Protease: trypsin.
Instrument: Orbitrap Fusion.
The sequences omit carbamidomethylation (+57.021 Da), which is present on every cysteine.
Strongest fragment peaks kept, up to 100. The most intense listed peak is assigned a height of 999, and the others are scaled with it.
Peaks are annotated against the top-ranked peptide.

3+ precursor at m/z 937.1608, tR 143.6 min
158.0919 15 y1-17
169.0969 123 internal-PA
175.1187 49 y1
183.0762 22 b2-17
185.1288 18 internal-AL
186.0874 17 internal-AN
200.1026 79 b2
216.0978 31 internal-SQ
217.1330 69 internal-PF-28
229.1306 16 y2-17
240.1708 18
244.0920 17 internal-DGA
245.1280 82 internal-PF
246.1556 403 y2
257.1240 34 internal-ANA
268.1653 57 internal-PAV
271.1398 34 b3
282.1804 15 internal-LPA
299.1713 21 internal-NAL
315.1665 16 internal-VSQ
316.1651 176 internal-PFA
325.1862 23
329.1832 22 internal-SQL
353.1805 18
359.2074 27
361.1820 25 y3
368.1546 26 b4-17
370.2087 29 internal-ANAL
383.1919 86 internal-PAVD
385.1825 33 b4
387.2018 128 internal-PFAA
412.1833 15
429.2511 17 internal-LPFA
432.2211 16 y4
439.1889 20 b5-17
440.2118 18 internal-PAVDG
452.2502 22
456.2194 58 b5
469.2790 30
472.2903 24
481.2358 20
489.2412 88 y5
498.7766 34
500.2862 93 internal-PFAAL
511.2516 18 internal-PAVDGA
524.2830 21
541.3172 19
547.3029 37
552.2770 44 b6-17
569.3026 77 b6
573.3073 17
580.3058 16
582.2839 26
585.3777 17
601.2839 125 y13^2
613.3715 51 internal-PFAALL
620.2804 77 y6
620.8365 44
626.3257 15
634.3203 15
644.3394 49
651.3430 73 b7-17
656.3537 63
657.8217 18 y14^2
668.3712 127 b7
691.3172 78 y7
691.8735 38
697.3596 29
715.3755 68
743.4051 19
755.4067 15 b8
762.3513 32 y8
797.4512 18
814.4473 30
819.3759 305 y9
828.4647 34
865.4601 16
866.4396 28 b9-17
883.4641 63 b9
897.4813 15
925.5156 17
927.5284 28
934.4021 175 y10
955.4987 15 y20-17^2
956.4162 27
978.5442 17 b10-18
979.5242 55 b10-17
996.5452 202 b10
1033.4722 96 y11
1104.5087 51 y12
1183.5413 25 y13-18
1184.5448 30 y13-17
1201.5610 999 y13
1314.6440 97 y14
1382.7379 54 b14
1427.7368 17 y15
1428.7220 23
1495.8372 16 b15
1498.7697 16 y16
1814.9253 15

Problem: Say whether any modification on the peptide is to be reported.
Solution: None to report.

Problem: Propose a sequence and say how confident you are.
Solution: AQANALVSQLPFAALLPAVDGAAMGADAR (prob. 0.99)